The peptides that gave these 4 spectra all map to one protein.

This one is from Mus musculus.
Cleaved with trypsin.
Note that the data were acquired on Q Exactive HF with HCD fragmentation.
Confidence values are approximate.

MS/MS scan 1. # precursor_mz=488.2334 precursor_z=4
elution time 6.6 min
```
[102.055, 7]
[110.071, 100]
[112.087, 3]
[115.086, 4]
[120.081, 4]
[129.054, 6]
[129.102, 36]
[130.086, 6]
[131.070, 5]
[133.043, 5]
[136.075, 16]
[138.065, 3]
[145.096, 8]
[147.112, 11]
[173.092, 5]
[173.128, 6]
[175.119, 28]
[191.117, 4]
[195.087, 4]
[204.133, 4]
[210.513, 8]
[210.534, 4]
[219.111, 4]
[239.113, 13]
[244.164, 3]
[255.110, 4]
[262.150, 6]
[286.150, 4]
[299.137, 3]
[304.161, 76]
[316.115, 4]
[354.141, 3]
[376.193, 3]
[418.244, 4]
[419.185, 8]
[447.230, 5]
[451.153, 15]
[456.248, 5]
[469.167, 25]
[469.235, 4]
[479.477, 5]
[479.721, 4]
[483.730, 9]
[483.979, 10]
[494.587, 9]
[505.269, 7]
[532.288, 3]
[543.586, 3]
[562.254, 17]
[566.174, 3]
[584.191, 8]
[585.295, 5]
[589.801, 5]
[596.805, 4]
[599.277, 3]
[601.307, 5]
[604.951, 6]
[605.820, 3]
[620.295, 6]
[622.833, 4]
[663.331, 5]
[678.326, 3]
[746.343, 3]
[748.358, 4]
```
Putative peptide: HTDDDRPPRRGLDDER
Assignment confidence: 99%
Fragment assignments:
```
[102.055, 7] <imm(E)>
[110.071, 100] <imm(H)>
[112.087, 3] <imm(R-NH3)>
[115.086, 4] <unassigned>
[120.081, 4] <unassigned>
[129.054, 6] <unassigned>
[129.102, 36] <unassigned>
[130.086, 6] <unassigned>
[131.070, 5] <unassigned>
[133.043, 5] <unassigned>
[136.075, 16] <unassigned>
[138.065, 3] <unassigned>
[145.096, 8] <unassigned>
[147.112, 11] <unassigned>
[173.092, 5] <unassigned>
[173.128, 6] <unassigned>
[175.119, 28] <y1>
[191.117, 4] <unassigned>
[195.087, 4] <unassigned>
[204.133, 4] <unassigned>
[210.513, 8] <unassigned>
[210.534, 4] <unassigned>
[219.111, 4] <unassigned>
[239.113, 13] <b2>
[244.164, 3] <unassigned>
[255.110, 4] <unassigned>
[262.150, 6] <unassigned>
[286.150, 4] <y2-H2O>
[299.137, 3] <unassigned>
[304.161, 76] <y2>
[316.115, 4] <unassigned>
[354.141, 3] <b3>
[376.193, 3] <unassigned>
[418.244, 4] <unassigned>
[419.185, 8] <y3>
[447.230, 5] <unassigned>
[451.153, 15] <b4-H2O>
[456.248, 5] <y11+++>
[469.167, 25] <b4>
[469.235, 4] <unassigned>
[479.477, 5] <unassigned>
[479.721, 4] <unassigned>
[483.730, 9] <precursor-H2O++++>
[483.979, 10] <precursor-NH3++++>
[494.587, 9] <y12+++>
[505.269, 7] <unassigned>
[532.288, 3] <unassigned>
[543.586, 3] <unassigned>
[562.254, 17] <unassigned>
[566.174, 3] <b5-H2O>
[584.191, 8] <b5>
[585.295, 5] <unassigned>
[589.801, 5] <unassigned>
[596.805, 4] <y10-H2O++>
[599.277, 3] <unassigned>
[601.307, 5] <unassigned>
[604.951, 6] <y15+++>
[605.820, 3] <y10++>
[620.295, 6] <unassigned>
[622.833, 4] <unassigned>
[663.331, 5] <unassigned>
[678.326, 3] <unassigned>
[746.343, 3] <unassigned>
[748.358, 4] <unassigned>
```

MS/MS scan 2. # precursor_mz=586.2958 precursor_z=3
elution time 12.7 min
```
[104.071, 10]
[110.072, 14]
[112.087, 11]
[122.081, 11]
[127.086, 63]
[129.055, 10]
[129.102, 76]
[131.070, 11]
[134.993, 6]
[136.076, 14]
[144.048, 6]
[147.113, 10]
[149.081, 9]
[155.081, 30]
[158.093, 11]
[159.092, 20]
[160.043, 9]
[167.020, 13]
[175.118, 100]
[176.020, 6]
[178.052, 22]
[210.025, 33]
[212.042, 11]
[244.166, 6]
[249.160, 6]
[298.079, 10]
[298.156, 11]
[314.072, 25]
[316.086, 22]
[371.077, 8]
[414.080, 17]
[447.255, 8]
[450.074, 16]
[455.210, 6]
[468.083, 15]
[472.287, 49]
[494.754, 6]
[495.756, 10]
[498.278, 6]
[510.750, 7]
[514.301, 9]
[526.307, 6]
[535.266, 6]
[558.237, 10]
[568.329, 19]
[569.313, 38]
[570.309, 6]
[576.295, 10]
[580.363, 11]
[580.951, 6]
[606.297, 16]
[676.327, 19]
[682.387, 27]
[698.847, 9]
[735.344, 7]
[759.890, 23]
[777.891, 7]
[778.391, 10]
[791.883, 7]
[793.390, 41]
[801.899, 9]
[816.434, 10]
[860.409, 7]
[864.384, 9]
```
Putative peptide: GPPLRSEREEASSWR
Assignment confidence: 99%
Fragment assignments:
```
[104.071, 10] <unassigned>
[110.072, 14] <unassigned>
[112.087, 11] <imm(R-NH3)>
[122.081, 11] <unassigned>
[127.086, 63] <a2>
[129.055, 10] <unassigned>
[129.102, 76] <unassigned>
[131.070, 11] <unassigned>
[134.993, 6] <unassigned>
[136.076, 14] <unassigned>
[144.048, 6] <unassigned>
[147.113, 10] <unassigned>
[149.081, 9] <unassigned>
[155.081, 30] <b2>
[158.093, 11] <y1-NH3>
[159.092, 20] <imm(W)>
[160.043, 9] <unassigned>
[167.020, 13] <unassigned>
[175.118, 100] <y1>
[176.020, 6] <unassigned>
[178.052, 22] <unassigned>
[210.025, 33] <unassigned>
[212.042, 11] <unassigned>
[244.166, 6] <unassigned>
[249.160, 6] <unassigned>
[298.079, 10] <unassigned>
[298.156, 11] <unassigned>
[314.072, 25] <unassigned>
[316.086, 22] <unassigned>
[371.077, 8] <unassigned>
[414.080, 17] <unassigned>
[447.255, 8] <b8++>
[450.074, 16] <unassigned>
[455.210, 6] <unassigned>
[468.083, 15] <unassigned>
[472.287, 49] <unassigned>
[494.754, 6] <unassigned>
[495.756, 10] <unassigned>
[498.278, 6] <unassigned>
[510.750, 7] <y8++>
[514.301, 9] <unassigned>
[526.307, 6] <unassigned>
[535.266, 6] <y4>
[558.237, 10] <unassigned>
[568.329, 19] <unassigned>
[569.313, 38] <unassigned>
[570.309, 6] <unassigned>
[576.295, 10] <b10++>
[580.363, 11] <unassigned>
[580.951, 6] <unassigned>
[606.297, 16] <y5>
[676.327, 19] <unassigned>
[682.387, 27] <unassigned>
[698.847, 9] <b13++>
[735.344, 7] <y6>
[759.890, 23] <unassigned>
[777.891, 7] <unassigned>
[778.391, 10] <unassigned>
[791.883, 7] <b14++>
[793.390, 41] <y13-NH3++>
[801.899, 9] <y13++>
[816.434, 10] <unassigned>
[860.409, 7] <unassigned>
[864.384, 9] <y7>
```

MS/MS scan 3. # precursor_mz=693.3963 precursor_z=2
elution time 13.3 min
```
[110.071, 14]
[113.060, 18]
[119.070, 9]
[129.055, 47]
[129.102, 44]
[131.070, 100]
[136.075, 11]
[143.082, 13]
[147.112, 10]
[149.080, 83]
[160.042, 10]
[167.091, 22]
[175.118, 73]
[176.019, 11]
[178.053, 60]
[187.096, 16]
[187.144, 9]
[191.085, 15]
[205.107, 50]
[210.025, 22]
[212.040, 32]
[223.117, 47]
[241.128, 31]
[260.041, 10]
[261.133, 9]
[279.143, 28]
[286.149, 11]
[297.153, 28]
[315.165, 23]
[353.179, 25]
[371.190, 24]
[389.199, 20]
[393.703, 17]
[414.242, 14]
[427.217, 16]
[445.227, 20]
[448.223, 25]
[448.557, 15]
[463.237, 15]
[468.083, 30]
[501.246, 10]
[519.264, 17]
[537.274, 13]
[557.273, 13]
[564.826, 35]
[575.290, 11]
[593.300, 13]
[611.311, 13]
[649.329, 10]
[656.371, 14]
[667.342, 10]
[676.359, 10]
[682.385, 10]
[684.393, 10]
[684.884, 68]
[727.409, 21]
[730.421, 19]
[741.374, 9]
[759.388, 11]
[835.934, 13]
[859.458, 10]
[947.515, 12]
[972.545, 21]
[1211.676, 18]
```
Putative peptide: KERLESLNIQR
Assignment confidence: 99%
Fragment assignments:
```
[110.071, 14] <unassigned>
[113.060, 18] <unassigned>
[119.070, 9] <unassigned>
[129.055, 47] <unassigned>
[129.102, 44] <unassigned>
[131.070, 100] <unassigned>
[136.075, 11] <unassigned>
[143.082, 13] <unassigned>
[147.112, 10] <unassigned>
[149.080, 83] <unassigned>
[160.042, 10] <unassigned>
[167.091, 22] <unassigned>
[175.118, 73] <y1>
[176.019, 11] <unassigned>
[178.053, 60] <unassigned>
[187.096, 16] <unassigned>
[187.144, 9] <unassigned>
[191.085, 15] <unassigned>
[205.107, 50] <unassigned>
[210.025, 22] <unassigned>
[212.040, 32] <unassigned>
[223.117, 47] <unassigned>
[241.128, 31] <unassigned>
[260.041, 10] <unassigned>
[261.133, 9] <unassigned>
[279.143, 28] <unassigned>
[286.149, 11] <y2-NH3>
[297.153, 28] <unassigned>
[315.165, 23] <unassigned>
[353.179, 25] <unassigned>
[371.190, 24] <unassigned>
[389.199, 20] <unassigned>
[393.703, 17] <unassigned>
[414.242, 14] <b3>
[427.217, 16] <unassigned>
[445.227, 20] <unassigned>
[448.223, 25] <unassigned>
[448.557, 15] <unassigned>
[463.237, 15] <unassigned>
[468.083, 30] <unassigned>
[501.246, 10] <unassigned>
[519.264, 17] <unassigned>
[537.274, 13] <unassigned>
[557.273, 13] <unassigned>
[564.826, 35] <y9++>
[575.290, 11] <unassigned>
[593.300, 13] <unassigned>
[611.311, 13] <unassigned>
[649.329, 10] <unassigned>
[656.371, 14] <b5>
[667.342, 10] <unassigned>
[676.359, 10] <unassigned>
[682.385, 10] <unassigned>
[684.393, 10] <precursor-H2O++>
[684.884, 68] <precursor-NH3++>
[727.409, 21] <unassigned>
[730.421, 19] <y6>
[741.374, 9] <unassigned>
[759.388, 11] <unassigned>
[835.934, 13] <unassigned>
[859.458, 10] <y7>
[947.515, 12] <unassigned>
[972.545, 21] <y8>
[1211.676, 18] <b10>
```

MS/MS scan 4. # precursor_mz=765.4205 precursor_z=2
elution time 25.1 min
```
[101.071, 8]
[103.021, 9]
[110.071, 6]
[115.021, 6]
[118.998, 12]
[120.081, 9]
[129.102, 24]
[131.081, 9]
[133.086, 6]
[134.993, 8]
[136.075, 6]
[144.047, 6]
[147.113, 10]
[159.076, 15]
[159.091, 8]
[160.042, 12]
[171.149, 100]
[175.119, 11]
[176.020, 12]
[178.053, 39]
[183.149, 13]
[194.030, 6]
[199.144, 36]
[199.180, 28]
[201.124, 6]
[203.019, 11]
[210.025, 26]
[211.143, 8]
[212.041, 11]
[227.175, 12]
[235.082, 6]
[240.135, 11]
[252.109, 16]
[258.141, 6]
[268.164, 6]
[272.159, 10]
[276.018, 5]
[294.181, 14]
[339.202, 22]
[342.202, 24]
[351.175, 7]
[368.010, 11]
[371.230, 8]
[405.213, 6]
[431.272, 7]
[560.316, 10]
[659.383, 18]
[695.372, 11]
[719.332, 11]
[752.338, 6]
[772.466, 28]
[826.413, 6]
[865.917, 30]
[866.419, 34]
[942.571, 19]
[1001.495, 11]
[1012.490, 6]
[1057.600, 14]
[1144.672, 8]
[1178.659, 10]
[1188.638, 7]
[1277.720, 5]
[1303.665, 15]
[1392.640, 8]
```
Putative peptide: LLDMDGIIVEKQR
Assignment confidence: 99%
Fragment assignments:
```
[101.071, 8] <imm(Q)>
[103.021, 9] <unassigned>
[110.071, 6] <unassigned>
[115.021, 6] <unassigned>
[118.998, 12] <unassigned>
[120.081, 9] <unassigned>
[129.102, 24] <unassigned>
[131.081, 9] <unassigned>
[133.086, 6] <unassigned>
[134.993, 8] <unassigned>
[136.075, 6] <unassigned>
[144.047, 6] <unassigned>
[147.113, 10] <unassigned>
[159.076, 15] <unassigned>
[159.091, 8] <unassigned>
[160.042, 12] <unassigned>
[171.149, 100] <unassigned>
[175.119, 11] <y1>
[176.020, 12] <unassigned>
[178.053, 39] <unassigned>
[183.149, 13] <unassigned>
[194.030, 6] <unassigned>
[199.144, 36] <unassigned>
[199.180, 28] <a2>
[201.124, 6] <unassigned>
[203.019, 11] <unassigned>
[210.025, 26] <unassigned>
[211.143, 8] <unassigned>
[212.041, 11] <unassigned>
[227.175, 12] <b2>
[235.082, 6] <unassigned>
[240.135, 11] <unassigned>
[252.109, 16] <unassigned>
[258.141, 6] <unassigned>
[268.164, 6] <unassigned>
[272.159, 10] <unassigned>
[276.018, 5] <unassigned>
[294.181, 14] <unassigned>
[339.202, 22] <unassigned>
[342.202, 24] <b3>
[351.175, 7] <unassigned>
[368.010, 11] <unassigned>
[371.230, 8] <unassigned>
[405.213, 6] <unassigned>
[431.272, 7] <y3>
[560.316, 10] <y4>
[659.383, 18] <y5>
[695.372, 11] <unassigned>
[719.332, 11] <unassigned>
[752.338, 6] <unassigned>
[772.466, 28] <y6>
[826.413, 6] <unassigned>
[865.917, 30] <unassigned>
[866.419, 34] <unassigned>
[942.571, 19] <y8>
[1001.495, 11] <unassigned>
[1012.490, 6] <unassigned>
[1057.600, 14] <y9>
[1144.672, 8] <unassigned>
[1178.659, 10] <unassigned>
[1188.638, 7] <y10>
[1277.720, 5] <unassigned>
[1303.665, 15] <y11>
[1392.640, 8] <unassigned>
```

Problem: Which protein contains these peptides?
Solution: Eukaryotic translation initiation factor 3 subunit A (Eif3a, P23116).

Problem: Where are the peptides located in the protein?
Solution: LLDMDGIIVEKQR (341-353), KERLESLNIQR (579-589), HTDDDRPPRRGLDDER (1011-1026), GPPLRSEREEASSWR (1261-1275).

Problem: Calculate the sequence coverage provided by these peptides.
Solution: That is 55 of 1344 residues, so 4%.